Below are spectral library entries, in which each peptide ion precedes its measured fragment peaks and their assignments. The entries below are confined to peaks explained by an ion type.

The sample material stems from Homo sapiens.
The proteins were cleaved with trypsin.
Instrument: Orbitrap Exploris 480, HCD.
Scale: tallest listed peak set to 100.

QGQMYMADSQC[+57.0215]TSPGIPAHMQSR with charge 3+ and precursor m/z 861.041
186.088(8%) = b2
216.099(4%) = int(SQ)
242.113(3%) = int(SPG)
262.152(4%) = y2
268.168(3%) = int(PGI)
269.107(19%) = int(HM)
296.137(4%) = b3-H2O
297.120(42%) = b3-NH3
314.146(19%) = b3
329.658(7%) = y5++
390.209(5%) = y3
413.704(27%) = y7++
427.176(3%) = b4-H2O
428.161(18%) = b4-NH3
445.189(4%) = b4
521.251(8%) = y4
547.284(15%) = y10++
590.239(3%) = b5-H2O
591.219(12%) = b5-NH3
608.253(4%) = b5
658.310(8%) = y5
722.262(5%) = b6-NH3
729.353(3%) = y6
739.291(3%) = b6
792.316(3%) = b7-H2O
793.306(4%) = b7-NH3
809.381(3%) = y7-NH3
826.400(100%) = y7
828.882(7%) = y15++
855.046(3%) = precursor-H2O+++
855.370(6%) = precursor-NH3+++
886.402(8%) = y16++
907.341(4%) = b8-H2O
921.918(12%) = y17++
925.356(3%) = b8
987.437(15%) = y18++
996.513(7%) = y9
1068.977(11%) = y19++
1093.559(50%) = y10
1122.439(4%) = b10-H2O
1134.497(7%) = y20++
1180.592(16%) = y11
1281.639(10%) = y12
1441.664(7%) = y13
1470.538(4%) = b13-H2O
Match probability: 99%

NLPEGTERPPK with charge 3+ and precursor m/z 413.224
129.102(100%) = y1-H2O
130.086(11%) = y1-NH3
147.113(22%) = y1
171.113(11%) = y3++
200.140(80%) = a2
228.133(11%) = b2
337.511(9%) = y9+++
341.217(8%) = y3
407.215(13%) = precursor-H2O+++
505.768(53%) = y9++
784.432(44%) = y7
913.471(33%) = y8
Match probability: 85%

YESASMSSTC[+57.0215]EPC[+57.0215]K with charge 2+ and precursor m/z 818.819
159.076(11%) = int(SA)
217.083(8%) = int(ES)
228.098(7%) = int(SAS-H2O)
246.110(15%) = int(SAS)
258.090(12%) = int(PC[+57.0215])
265.119(92%) = a2
293.114(81%) = b2
307.144(8%) = y2
362.135(26%) = b3-H2O
380.147(30%) = b3
386.186(7%) = y3-H2O
404.197(95%) = y3
433.174(13%) = b4-H2O
520.205(6%) = b5-H2O
533.239(11%) = y4
693.272(16%) = y5
794.318(21%) = y6
881.348(40%) = y7
968.384(100%) = y8
1099.420(43%) = y9
1168.457(7%) = y10-H2O
1186.457(81%) = y10
1257.495(27%) = y11
1344.527(71%) = y12
Match probability: 99%